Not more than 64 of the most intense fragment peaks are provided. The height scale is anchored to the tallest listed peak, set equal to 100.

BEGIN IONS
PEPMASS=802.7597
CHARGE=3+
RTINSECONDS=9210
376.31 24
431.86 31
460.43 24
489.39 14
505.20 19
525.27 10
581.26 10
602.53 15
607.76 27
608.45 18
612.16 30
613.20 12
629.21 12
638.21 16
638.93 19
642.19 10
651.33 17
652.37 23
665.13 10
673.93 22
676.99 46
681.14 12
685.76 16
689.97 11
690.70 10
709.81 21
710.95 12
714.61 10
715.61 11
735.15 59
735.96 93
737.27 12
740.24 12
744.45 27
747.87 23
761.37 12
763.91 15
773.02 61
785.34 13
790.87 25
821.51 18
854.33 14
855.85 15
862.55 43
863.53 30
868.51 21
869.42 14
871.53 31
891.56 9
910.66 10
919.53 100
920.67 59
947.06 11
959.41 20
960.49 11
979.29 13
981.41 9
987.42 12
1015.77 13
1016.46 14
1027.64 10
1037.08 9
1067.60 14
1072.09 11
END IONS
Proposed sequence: [TMT6plex]-MIAC[Carbamidomethyl]NTFFSSVGPIFEK[TMT6plex] (0.90)
PTMs: a TMT 6/10/11-plex tag on the N-terminus, carbamidomethylation on C4 and a TMT 6/10/11-plex tag on K17
Chemical formula: C105[13C]8H174N22[15N]2O29S2
Matched intensity: 36%
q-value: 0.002
Protein: Amphiphysin (PAPYR_6733, A0ABQ8UEJ8)
Protein positions: 208-224
Termini: one end was not made by the enzyme
Assignments: 919.53 -> y6 | 773.02 -> b12(2+) | 920.67 -> y6 M+1 | 862.55 -> y5 | 431.86 -> y5(2+) | 863.53 -> y5 M+1 | 607.76 -> b8(2+) | 460.43 -> y6(2+) | 376.31 -> y1 | 652.37 -> y3 | 505.20 -> y2 | 821.51 -> b13(2+) | 651.33 -> b9(2+) | 1067.60 -> b7

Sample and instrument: The analysed material came from Paratrimastix pyriformis. Recorded for this sample: material: cells; tmt channels: differential centrifugation subcellular fractions (LOPIT). Digestion enzyme: trypsin. Acquisition details: instrument Orbitrap Fusion, fragmentation CID. Fragment masses are of low resolution, good to about 0.5 m/z.